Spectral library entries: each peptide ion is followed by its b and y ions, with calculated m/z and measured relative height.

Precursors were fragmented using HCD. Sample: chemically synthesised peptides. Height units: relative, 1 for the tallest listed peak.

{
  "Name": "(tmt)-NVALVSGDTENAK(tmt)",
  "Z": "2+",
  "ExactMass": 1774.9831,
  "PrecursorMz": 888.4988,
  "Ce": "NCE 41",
  "peakList": {"514.319": [1.000, "b3"],"344.213": [0.990, "b1"],"443.282": [0.650, "b2"],"627.403": [0.520, "b4"],"376.276": [0.360, "y1"],"447.313": [0.210, "y2"],"561.356": [0.180, "y3"],"726.471": [0.170, "b5"],"791.446": [0.150, "y5"],"1050.526": [0.110, "y8"],"690.398": [0.070, "y4"],"985.552": [0.070, "b8"],"963.494": [0.060, "y7"],"1149.595": [0.050, "y9"],"813.503": [0.040, "b6"],"906.473": [0.030, "y6"],"1262.679": [0.030, "y10"],"1086.599": [0.020, "b9"],"1329.685": [0.020, "b11"],"1333.716": [0.020, "y11"],"870.525": [0.010, "b7"]}
}

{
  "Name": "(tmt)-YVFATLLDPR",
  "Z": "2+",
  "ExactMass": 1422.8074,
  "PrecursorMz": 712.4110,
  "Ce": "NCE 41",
  "peakList": {"272.172": [1.000, "y2"],"175.119": [0.250, "y1"],"393.234": [0.200, "b1"],"492.302": [0.160, "b2"],"639.370": [0.110, "b3"],"710.407": [0.090, "b4"],"811.455": [0.070, "b5"],"1152.650": [0.030, "b8"],"924.539": [0.020, "b6"]}
}

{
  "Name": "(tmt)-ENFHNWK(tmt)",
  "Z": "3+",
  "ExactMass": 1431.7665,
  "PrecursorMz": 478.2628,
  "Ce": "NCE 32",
  "peakList": {"620.324": [1.000, "b3"],"676.398": [0.690, "y3"],"562.355": [0.610, "y2"],"376.276": [0.540, "y1"],"436.217": [0.480, "b5²⁺"],"473.256": [0.450, "b2"],"379.195": [0.350, "b4²⁺"],"757.383": [0.140, "b4"],"407.232": [0.090, "y4²⁺"],"359.213": [0.040, "b1"],"529.256": [0.030, "b6²⁺"],"813.457": [0.030, "y4"],"871.426": [0.030, "b5"],"281.681": [0.010, "y2²⁺"],"338.703": [0.010, "y3²⁺"]}
}